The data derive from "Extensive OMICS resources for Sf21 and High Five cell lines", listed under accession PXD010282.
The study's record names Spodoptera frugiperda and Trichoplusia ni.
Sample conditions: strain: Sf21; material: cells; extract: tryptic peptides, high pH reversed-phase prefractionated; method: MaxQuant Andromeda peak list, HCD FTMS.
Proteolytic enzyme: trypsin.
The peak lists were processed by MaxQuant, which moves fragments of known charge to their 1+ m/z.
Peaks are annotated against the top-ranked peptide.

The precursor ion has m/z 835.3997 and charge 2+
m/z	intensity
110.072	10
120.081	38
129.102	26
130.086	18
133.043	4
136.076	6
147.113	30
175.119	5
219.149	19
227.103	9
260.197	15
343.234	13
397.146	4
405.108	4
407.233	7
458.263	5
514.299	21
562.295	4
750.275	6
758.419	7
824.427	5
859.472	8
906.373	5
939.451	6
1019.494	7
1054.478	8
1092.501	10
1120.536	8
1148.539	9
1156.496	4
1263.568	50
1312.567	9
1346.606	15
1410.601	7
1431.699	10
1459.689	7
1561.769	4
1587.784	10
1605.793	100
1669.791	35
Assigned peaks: 147.11 -> y1+ +K | 260.20 -> y2+ +L | 407.23 -> y3+ +M(ox) | 1156.50 -> y9+ | 514.30 -> b4+ | 758.42 -> b6+ +PF | 859.47 -> b7+ +T | 1019.49 -> b8+ +C(cam) | 1148.54 -> b9+ +E | 1263.57 -> b10+ +D | 1410.60 -> b11+ +M(ox) | 129.10 -> y1-H2O+ | 130.09 -> y1-NH3+ | 343.23 -> y3-CH4SO+ | 458.26 -> y4-CH4SO+ | 1092.50 -> y9-CH4SO+ | 227.10 -> b2-H2O+ | 1346.61 -> b11-CH4SO+ | 1459.69 -> b12-CH4SO+ | 1669.79 -> p+ | 405.11 -> int C(cam)ED | 750.28 -> int PFTC(cam)ED | 120.08 -> immonium F | 133.04 -> immonium C(cam)
Interpretation: (ac)-TTIRPFTC(cam)EDM(ox)LK
Conf.: confident
Other possibilities: -
Chemical formula: C71H116N18O24S2; Error: -0.2 ppm; Bond coverage: 8 of 12; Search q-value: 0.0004; Source protein: N-alpha-acetyltransferase 20 (LOC118267522, A0A2H1VLF8); Species: Spodoptera frugiperda; Measured neutral mass: 1668.785 Da; Stretches of unproven order: T1-R4, P5-F6